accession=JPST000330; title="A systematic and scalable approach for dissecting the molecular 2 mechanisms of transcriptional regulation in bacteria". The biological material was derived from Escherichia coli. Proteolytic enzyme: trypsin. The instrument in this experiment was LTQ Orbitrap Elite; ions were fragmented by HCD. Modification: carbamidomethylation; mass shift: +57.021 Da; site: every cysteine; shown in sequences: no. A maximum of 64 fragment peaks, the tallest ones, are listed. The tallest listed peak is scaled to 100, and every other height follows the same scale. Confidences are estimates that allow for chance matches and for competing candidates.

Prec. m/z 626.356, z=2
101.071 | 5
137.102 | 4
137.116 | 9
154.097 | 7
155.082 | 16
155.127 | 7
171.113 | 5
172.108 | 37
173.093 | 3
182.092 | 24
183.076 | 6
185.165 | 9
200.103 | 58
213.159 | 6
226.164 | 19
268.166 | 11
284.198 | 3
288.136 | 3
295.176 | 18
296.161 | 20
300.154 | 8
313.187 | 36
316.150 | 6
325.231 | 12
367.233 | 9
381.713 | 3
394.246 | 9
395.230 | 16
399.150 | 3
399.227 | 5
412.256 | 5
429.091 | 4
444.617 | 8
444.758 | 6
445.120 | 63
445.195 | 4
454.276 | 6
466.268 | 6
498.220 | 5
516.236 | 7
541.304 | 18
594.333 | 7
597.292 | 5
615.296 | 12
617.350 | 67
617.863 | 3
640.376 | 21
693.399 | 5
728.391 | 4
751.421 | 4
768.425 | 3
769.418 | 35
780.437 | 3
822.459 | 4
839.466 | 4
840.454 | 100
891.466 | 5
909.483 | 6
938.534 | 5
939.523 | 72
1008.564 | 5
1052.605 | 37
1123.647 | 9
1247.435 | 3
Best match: QAIVAEVSEVAK[Label:13C(6)15N(2)]
Assignment confidence: secure, 99%
Elemental formula: C48[13C]6H94N12[15N]2O19; Cleavages seen: 11 of 11; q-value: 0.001
Marked peaks:
101.071 | 5 (a1)
137.102 | 4 (?)
137.116 | 9 (y1-H2O)
154.097 | 7 (?)
155.082 | 16 (?)
155.127 | 7 (y1)
171.113 | 5 (int(VA))
172.108 | 37 (a2)
173.093 | 3 (?)
182.092 | 24 (b2-H2O)
183.076 | 6 (b2-NH3)
185.165 | 9 (int(IV-CO))
200.103 | 58 (b2)
213.159 | 6 (int(IV))
226.164 | 19 (y2)
268.166 | 11 (?)
284.198 | 3 (int(AIV))
288.136 | 3 (?)
295.176 | 18 (b3-H2O)
296.161 | 20 (b3-NH3)
300.154 | 8 (int(VAE))
313.187 | 36 (b3)
316.150 | 6 (int(EVS))
325.231 | 12 (y3)
367.233 | 9 (?)
381.713 | 3 (?)
394.246 | 9 (b4-H2O)
395.230 | 16 (b4-NH3)
399.150 | 3 (?)
399.227 | 5 (int(VAEV))
412.256 | 5 (b4)
429.091 | 4 (?)
444.617 | 8 (?)
444.758 | 6 (?)
445.120 | 63 (?)
445.195 | 4 (int(EVSE))
454.276 | 6 (y4)
466.268 | 6 (b5-NH3)
498.220 | 5 (?)
516.236 | 7 (?)
541.304 | 18 (y5)
594.333 | 7 (?)
597.292 | 5 (?)
615.296 | 12 (?)
617.350 | 67 (parent-H2O 2+)
617.863 | 3 (?)
640.376 | 21 (y6)
693.399 | 5 (b7-H2O)
728.391 | 4 (?)
751.421 | 4 (?)
768.425 | 3 (?)
769.418 | 35 (y7)
780.437 | 3 (?)
822.459 | 4 (?)
839.466 | 4 (?)
840.454 | 100 (y8)
891.466 | 5 (?)
909.483 | 6 (?)
938.534 | 5 (?)
939.523 | 72 (y9)
1008.564 | 5 (?)
1052.605 | 37 (y10)
1123.647 | 9 (y11)
1247.435 | 3 (?)